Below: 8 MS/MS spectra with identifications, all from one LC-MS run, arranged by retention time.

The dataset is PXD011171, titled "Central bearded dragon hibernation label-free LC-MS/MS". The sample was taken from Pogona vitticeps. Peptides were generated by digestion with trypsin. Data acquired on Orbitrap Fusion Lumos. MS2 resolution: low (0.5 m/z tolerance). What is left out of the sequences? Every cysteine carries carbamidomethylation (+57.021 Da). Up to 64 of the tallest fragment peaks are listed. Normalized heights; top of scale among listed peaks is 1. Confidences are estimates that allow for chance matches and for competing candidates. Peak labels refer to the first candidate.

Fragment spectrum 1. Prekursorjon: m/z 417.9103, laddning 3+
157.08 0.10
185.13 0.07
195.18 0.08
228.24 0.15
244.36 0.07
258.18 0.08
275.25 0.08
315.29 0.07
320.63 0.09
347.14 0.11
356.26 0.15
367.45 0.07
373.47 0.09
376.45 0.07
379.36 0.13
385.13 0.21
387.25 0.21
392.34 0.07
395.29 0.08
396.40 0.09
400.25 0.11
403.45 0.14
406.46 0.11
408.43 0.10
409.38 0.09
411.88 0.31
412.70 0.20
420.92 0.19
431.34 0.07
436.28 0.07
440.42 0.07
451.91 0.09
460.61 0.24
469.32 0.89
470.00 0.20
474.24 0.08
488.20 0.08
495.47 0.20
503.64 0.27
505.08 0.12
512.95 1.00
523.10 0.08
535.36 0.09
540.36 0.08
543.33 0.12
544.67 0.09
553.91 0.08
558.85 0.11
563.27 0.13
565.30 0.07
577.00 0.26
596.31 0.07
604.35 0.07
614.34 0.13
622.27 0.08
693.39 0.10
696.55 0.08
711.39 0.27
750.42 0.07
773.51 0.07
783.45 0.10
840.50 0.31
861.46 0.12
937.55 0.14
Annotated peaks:
y10²⁺: 512.95
b5 or y9²⁺: 469.32
y8: 840.50
y11²⁺: 577.00
y8²⁺: 420.92
b2: 228.24
y3: 403.45
y9: 937.55
y7: 783.45
y2-NH3: 258.18
y2: 275.25
b4-NH3: 395.29
y6: 696.55
b3: 315.29
b8: 750.42
b7-NH3: 596.31
y7²⁺: 392.34
Likeliest peptide: VKSPGSGHVKQK
Confidence in the match: very strong
Formula: C54H94N18O16
Calculated mass: 1250.7095 Da
Precursor error: -0.4 ppm
Intensity explained: 40%
Measured neutral mass: 1250.709 Da

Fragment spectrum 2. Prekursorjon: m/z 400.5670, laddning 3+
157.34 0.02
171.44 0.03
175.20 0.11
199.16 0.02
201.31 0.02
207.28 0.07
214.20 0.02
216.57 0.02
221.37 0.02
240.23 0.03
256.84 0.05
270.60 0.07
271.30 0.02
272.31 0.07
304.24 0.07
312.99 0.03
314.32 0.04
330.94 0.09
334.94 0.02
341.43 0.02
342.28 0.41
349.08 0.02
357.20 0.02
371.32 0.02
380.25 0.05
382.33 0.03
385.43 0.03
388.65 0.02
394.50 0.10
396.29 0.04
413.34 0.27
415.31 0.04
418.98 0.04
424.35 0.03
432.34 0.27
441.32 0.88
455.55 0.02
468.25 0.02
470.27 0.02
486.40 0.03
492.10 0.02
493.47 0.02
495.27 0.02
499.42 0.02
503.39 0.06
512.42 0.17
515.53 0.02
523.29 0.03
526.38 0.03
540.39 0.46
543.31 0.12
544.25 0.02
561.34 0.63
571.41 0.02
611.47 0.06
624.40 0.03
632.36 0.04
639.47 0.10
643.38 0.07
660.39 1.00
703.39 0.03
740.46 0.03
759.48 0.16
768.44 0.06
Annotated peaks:
y5: 660.39
b4: 441.32
y4: 561.34
b5: 540.39
b3: 342.28
y3: 432.34
a4: 413.34
a5: 512.42
y6: 759.48
y4-H2O: 543.31
y1: 175.20
b6: 639.47
y5²⁺: 330.94
y2: 304.24
b7: 768.44
y6²⁺: 380.25
y3-NH3: 415.31
b2: 214.20
y4-H2O+i: 544.25
Likeliest peptide: RGQVVVEKER
Confidence in the match: very strong
Formula: C50H90N18O16
Calculated mass: 1198.6782 Da
Precursor error: +0.8 ppm
Intensity explained: 77%
Measured neutral mass: 1198.679 Da

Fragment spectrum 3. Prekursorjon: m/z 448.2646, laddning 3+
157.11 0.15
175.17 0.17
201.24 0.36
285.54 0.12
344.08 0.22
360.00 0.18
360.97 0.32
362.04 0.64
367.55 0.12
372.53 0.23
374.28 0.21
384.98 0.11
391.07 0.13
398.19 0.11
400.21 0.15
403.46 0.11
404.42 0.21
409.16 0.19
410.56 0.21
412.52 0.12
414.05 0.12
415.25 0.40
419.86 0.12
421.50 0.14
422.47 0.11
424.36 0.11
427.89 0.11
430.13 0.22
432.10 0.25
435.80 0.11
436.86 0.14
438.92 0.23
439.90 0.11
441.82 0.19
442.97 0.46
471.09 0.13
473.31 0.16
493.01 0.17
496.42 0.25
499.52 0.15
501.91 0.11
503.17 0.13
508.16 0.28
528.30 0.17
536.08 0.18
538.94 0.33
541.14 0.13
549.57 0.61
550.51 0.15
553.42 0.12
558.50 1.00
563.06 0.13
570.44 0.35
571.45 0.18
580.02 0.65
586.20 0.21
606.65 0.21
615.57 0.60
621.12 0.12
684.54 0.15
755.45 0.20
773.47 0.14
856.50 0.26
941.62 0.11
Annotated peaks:
y11²⁺: 580.02
y12²⁺: 615.57
y5: 570.44
y8: 856.50
y3: 374.28
y7: 755.45
y1: 175.17
y9²⁺: 493.01
y4: 473.31
a2 or y1-H2O: 157.11
y6: 684.54
b8: 773.47
b9²⁺: 435.80
Likeliest peptide: LASSKTANPVAKR
Confidence in the match: very strong
Formula: C57H103N19O18
Calculated mass: 1341.7728 Da
Precursor error: -0.7 ppm
Intensity explained: 23%
Measured neutral mass: 1341.772 Da

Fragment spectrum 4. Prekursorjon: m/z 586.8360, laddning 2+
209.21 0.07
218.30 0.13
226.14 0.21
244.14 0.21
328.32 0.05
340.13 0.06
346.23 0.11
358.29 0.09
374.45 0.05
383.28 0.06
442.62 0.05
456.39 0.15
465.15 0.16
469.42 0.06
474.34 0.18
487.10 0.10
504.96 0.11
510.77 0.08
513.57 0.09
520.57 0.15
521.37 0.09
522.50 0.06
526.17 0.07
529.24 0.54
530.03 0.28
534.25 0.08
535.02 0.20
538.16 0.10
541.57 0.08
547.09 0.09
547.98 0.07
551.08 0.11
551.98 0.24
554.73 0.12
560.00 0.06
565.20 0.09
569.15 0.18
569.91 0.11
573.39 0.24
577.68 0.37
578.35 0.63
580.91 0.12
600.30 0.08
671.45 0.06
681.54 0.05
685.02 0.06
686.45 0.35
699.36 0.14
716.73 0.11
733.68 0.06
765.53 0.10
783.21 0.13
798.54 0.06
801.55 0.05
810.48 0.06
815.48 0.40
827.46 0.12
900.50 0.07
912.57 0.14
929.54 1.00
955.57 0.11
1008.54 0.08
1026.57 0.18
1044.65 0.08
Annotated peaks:
y8: 929.54
y9²⁺: 529.24
y7: 815.48
prec-H2O²⁺: 577.68
y6: 686.45
y5: 573.39
b2: 244.14
b2-H2O: 226.14
b9: 1026.57
y4: 474.34
y4-H2O or y8-H2O²⁺: 456.39
b6: 699.36
y8-NH3: 912.57
y2: 218.30
b7: 827.46
y3: 346.23
b8: 955.57
b4: 487.10
b3: 358.29
b5: 600.30
b9-H2O: 1008.54
a6: 671.45
b3-H2O: 340.13
b7-NH3: 810.48
y7-NH3: 798.54
y3-H2O: 328.32
Likeliest peptide: DKNELVQKAK
Confidence in the match: very strong
Formula: C50H89N15O17
Calculated mass: 1171.6561 Da
Precursor error: +1.2 ppm
Intensity explained: 54%
Measured neutral mass: 1171.657 Da

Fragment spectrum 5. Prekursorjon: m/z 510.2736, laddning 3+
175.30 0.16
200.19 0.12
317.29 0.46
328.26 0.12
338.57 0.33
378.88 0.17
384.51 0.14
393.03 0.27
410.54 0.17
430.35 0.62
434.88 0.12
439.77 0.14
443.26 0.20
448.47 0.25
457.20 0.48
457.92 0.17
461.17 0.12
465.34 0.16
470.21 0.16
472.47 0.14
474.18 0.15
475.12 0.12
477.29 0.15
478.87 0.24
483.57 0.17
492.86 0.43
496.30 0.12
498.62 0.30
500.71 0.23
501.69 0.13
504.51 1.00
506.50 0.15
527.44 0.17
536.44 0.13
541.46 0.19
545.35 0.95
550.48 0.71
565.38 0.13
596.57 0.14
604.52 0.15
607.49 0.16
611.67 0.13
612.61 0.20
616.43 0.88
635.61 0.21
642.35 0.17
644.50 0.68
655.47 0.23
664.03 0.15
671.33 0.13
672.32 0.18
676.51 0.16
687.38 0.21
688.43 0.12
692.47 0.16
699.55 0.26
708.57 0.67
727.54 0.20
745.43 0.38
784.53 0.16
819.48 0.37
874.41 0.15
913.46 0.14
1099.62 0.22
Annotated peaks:
prec-H2O³⁺: 504.51
y5: 545.35
y6: 616.43
b9²⁺: 550.48
y11²⁺: 644.50
y12²⁺: 708.57
y4: 430.35
b7²⁺: 457.20
y3: 317.29
b8²⁺: 492.86
y7: 745.43
b6²⁺: 393.03
b7-H2O²⁺: 448.47
b5: 655.47
b9: 1099.62
b9-H2O²⁺: 541.46
b4: 527.44
b11²⁺: 642.35
y1: 175.30
b6: 784.53
y8: 874.41
b7: 913.46
b5²⁺: 328.26
Likeliest peptide: LKREQEEADIAAR
Confidence in the match: very strong
Formula: C63H109N21O23
Calculated mass: 1527.8005 Da
Precursor error: -1.0 ppm
Intensity explained: 57%
Measured neutral mass: 1527.799 Da

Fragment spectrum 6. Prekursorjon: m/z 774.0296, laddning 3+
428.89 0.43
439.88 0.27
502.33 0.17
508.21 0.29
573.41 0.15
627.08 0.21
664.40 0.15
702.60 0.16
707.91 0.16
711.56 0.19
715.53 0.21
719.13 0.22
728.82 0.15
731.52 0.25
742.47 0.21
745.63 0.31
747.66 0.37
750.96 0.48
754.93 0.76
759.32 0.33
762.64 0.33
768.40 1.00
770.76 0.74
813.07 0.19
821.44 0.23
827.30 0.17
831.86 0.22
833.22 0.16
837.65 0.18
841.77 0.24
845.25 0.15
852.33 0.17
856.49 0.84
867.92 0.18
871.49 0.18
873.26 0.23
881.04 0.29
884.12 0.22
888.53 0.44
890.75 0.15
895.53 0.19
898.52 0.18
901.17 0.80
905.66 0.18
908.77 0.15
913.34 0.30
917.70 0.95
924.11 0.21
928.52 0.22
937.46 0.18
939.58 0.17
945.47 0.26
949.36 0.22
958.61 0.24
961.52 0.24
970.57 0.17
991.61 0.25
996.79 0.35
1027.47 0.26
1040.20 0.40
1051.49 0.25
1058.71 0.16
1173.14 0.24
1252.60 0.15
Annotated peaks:
prec-H2O³⁺: 768.40
y9: 856.49
y17²⁺: 901.17
y9²⁺: 428.89
y19²⁺: 1040.20
y8: 759.32
b6: 745.63
y11: 1027.47
b17²⁺: 945.47
b8-NH3: 1051.49
y20³⁺: 731.52
y18²⁺: 958.61
y13²⁺: 627.08
y16²⁺: 852.33
y5: 502.33
y10: 970.57
y13: 1252.60
y6: 573.41
Likeliest peptide: QIYDPKYCPQGNPGEAANAAR
Confidence in the match: very strong
Formula: C99H150N30O33S
Calculated mass: 2319.0702 Da
Precursor error: -1.4 ppm
Intensity explained: 35%
Measured neutral mass: 2319.067 Da

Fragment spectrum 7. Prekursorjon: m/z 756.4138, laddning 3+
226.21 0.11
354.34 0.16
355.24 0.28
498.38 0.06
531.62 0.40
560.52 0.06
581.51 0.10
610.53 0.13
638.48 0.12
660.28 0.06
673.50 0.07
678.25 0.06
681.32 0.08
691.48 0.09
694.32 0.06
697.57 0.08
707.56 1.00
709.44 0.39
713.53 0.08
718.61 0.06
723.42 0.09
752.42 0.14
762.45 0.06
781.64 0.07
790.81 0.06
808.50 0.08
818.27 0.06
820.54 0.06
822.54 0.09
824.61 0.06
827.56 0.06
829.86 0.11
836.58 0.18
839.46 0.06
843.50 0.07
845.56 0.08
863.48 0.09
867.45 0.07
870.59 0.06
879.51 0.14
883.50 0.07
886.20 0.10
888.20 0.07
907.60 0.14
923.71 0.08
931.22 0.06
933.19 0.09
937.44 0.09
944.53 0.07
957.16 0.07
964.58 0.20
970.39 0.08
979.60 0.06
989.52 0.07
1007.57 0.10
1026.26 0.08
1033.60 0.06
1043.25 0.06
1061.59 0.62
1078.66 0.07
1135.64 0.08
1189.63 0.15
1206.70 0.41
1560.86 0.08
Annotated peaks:
y6: 707.56
y10: 1061.59
b13: 1206.70
y10²⁺ or b11-NH3²⁺: 531.62
y9: 964.58
y7: 836.58
y6²⁺: 354.34
y12: 1189.63
y8: 907.60
a8: 752.42
y5: 610.53
b18²⁺: 829.86
b10: 1007.57
b7: 723.42
y19-H2O²⁺: 933.19
b17: 1560.86
b15²⁺: 681.32
b12: 1135.64
b11: 1078.66
b10-H2O: 989.52
b8-H2O: 762.45
b5: 498.38
b18-H2O²⁺: 820.54
a10: 979.60
Likeliest peptide: AQQGLPKGNLAGAPGAEPPPLQR
Confidence in the match: very strong
Formula: C99H163N31O30
Calculated mass: 2266.2182 Da
Precursor error: +0.6 ppm
Intensity explained: 56%
Measured neutral mass: 2266.220 Da

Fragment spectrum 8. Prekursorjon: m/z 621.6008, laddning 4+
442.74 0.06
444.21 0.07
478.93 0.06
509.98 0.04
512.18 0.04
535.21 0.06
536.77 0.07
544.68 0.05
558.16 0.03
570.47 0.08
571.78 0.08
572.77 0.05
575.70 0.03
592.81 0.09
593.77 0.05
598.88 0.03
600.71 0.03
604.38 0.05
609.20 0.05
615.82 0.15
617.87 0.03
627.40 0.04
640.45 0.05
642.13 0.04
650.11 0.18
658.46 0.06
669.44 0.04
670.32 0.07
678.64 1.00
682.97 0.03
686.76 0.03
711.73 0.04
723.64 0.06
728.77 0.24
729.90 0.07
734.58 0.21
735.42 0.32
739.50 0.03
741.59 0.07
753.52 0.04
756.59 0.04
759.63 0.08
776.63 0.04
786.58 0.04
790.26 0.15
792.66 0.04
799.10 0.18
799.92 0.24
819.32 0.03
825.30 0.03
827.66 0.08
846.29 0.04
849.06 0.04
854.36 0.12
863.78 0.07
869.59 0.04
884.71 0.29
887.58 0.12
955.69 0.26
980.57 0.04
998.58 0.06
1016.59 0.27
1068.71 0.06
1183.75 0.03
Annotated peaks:
y8: 884.71
b9: 1016.59
y9: 955.69
y6: 728.77
y14²⁺: 734.58
y15²⁺: 799.10
y15-H2O²⁺: 790.26
y16-H2O²⁺: 854.36
b8: 887.58
y11²⁺: 592.81
b7: 759.63
y7: 827.66
b7-H2O: 741.59
y6+i: 729.90
y10: 1068.71
b6: 658.46
Likeliest peptide: TKVIESTQELGNDLAGVIALQRK
Confidence in the match: very strong
Formula: C107H187N31O36
Calculated mass: 2482.3755 Da
Precursor error: -0.6 ppm
Intensity explained: 38%
Measured neutral mass: 2482.374 Da